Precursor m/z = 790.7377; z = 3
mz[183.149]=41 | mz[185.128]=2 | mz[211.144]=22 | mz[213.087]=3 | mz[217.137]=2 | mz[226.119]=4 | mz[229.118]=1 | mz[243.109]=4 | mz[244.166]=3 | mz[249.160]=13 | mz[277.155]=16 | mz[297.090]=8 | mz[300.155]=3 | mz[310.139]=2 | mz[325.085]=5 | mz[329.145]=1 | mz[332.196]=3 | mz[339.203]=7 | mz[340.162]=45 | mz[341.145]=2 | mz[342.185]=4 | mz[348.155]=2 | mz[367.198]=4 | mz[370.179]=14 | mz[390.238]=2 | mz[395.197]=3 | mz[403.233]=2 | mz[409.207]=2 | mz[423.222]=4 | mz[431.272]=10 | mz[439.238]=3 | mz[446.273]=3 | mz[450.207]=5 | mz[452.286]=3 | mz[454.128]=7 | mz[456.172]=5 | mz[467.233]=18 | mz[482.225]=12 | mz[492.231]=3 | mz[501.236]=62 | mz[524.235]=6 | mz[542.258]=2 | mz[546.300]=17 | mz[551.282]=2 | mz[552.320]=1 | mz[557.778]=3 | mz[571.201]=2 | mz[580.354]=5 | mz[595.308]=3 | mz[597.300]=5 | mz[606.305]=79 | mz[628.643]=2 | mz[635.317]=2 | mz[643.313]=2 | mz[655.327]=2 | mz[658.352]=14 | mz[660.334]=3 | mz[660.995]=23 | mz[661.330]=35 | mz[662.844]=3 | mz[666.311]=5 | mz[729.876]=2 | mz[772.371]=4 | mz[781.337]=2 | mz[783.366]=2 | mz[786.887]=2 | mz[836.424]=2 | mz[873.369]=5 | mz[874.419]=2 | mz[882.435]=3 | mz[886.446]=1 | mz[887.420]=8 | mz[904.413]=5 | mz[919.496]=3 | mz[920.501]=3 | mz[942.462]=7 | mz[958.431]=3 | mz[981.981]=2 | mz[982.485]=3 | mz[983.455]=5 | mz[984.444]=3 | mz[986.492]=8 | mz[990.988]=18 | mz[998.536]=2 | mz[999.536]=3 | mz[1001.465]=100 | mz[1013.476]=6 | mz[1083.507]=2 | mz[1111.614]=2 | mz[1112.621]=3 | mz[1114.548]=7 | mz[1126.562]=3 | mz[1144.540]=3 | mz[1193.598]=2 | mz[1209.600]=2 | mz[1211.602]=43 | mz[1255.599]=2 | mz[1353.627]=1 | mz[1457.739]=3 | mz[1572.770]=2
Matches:
  IYLPPDVN[Deamidated]SLLSVADHC[Carbamidomethyl]LQSK (fairly high, 90%)
Modified residues: deamidation on N8 and carbamidomethylation on C17 | Theoretical neutral mass: 2369.1937 Da | Backbone bonds with an ion: 10 of 20 | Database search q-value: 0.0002 | Protein match: Probable phosphoketolase (slr0453, P74690) | Residues: 572-592 | Residues whose order the peaks leave open: I1-Y2, P5-D6, S9-L11, S12-V13, A14-D15, C17-K21
Fragment ions:
249.16 a2
277.16 b2
390.24 b3
635.32 y5
661.00 y18(3+)
661.33 y18(3+)+i
772.37 y6
786.89 y14(2+)
836.42 y15(2+)
942.46 y17(2+)
958.43 y8
981.98 y18-18(2+)
982.49 b9-18
990.99 y18(2+)
1144.54 y10
1457.74 y13
1572.77 y14

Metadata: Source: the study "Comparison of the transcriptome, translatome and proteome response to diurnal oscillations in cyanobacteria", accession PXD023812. The sample was prepared from Synechocystis sp. PCC 6803 substr. GT-I. Conditions of this sample: strain: PCC 6803 substrain GT-I; material: cells; medium: BG-11; setting: turbidostat photobioreactor, artificial day-night light regime, 7% CO2. The protease here was trypsin. MS2 spectra: HCD, acquired on Q Exactive HF.